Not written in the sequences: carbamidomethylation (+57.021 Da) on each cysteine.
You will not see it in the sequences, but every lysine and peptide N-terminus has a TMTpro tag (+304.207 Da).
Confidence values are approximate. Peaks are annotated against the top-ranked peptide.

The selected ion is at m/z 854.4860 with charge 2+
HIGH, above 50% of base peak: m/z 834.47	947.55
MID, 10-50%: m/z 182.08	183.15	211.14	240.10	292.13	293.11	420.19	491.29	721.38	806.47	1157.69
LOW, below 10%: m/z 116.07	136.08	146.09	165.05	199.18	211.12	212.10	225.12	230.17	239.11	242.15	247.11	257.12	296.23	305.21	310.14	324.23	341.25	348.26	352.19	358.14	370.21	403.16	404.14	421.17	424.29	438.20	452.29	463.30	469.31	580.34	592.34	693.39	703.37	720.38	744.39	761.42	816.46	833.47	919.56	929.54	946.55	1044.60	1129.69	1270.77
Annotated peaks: 947.55 [b5], 834.47 [b4], 721.38 [b3], 211.14 [LP internal], 292.13 [y2-H2O], 1157.69 [b7], 293.11 [y2-NH3], 420.19 [y3-H2O], 183.15 [LP-CO internal], 182.08 [y1], 491.29 [b1], 806.47 [a4], 1044.60 [b6], 919.56 [a5], 324.23 [LLP internal], 452.29 [PLIQ internal], 242.15 [IQ internal], 592.34 [b2], 257.12 [QQ internal], 310.14 [y2], 761.42 [y6], 929.54 [b5-H2O], 421.17 [y3-NH3], 693.39 [a3], 136.08 [immonium Y], 580.34 [PLIQQ internal], 1270.77 [b8], 463.30 [a1], 816.46 [b4-H2O], 1129.69 [a7], 370.21 [IQQ internal], 438.20 [y3], 703.37 [b3-H2O], 305.21 [whole tag], 744.39 [y6-NH3]
Rank 1: WTELLPLIQQY
Certainty: 99%
Share of listed intensity explained: 89% | From protein: Ribonuclease inhibitor (Rnh1, P29315) | Location: 15-25 | Precursor neutral mass: 1706.957 Da | Specificity: one end was not made by the enzyme

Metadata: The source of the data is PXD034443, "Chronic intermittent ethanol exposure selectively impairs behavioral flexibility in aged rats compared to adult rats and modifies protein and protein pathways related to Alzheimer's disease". The sample was prepared from Rattus norvegicus. Sample conditions: material: hippocampus; time: aged (70 weeks old at start); tmt mix: ethanol gavage and water gavage rats; fraction: 16. Digestion protease: trypsin. Acquired on Q Exactive HF.